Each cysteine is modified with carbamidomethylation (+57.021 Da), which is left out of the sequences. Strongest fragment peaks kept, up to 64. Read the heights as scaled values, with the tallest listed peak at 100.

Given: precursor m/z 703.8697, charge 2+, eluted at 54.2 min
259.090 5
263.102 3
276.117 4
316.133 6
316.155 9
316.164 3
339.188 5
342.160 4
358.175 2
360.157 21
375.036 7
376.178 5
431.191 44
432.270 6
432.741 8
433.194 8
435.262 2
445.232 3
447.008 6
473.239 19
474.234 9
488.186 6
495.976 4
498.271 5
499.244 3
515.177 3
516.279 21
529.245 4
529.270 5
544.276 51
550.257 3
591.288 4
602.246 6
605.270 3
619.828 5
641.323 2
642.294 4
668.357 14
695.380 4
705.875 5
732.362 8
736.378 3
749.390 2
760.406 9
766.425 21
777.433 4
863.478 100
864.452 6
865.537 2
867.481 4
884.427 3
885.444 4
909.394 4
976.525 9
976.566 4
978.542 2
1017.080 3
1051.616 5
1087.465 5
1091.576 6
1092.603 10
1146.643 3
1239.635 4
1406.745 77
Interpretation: APFDLPPFALYR (0.90)
Modified residues: none; Intensity explained: 63%; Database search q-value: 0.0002; Organism: Caulobacter vibrioides; Neutral mass: 1405.725 Da
Fragment ions:
263.10 → internal FD
316.16 → b3
360.16 → internal PFD
431.19 → b4
473.24 → internal PFDL
516.28 → a5
544.28 → b5
619.83 → y10^2+
641.32 → b6
668.36 → y11^2+
749.39 → y6-NH3
766.43 → y6
863.48 → y7
885.44 → b8
976.57 → y8
1091.58 → y9
1406.75 → precursor

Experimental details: Taxon: Caulobacter vibrioides NA1000. Sample details: strain: NA1000; medium: PYE. Enzymatic digestion was performed using trypsin. The instrument in this experiment was timsTOF Pro.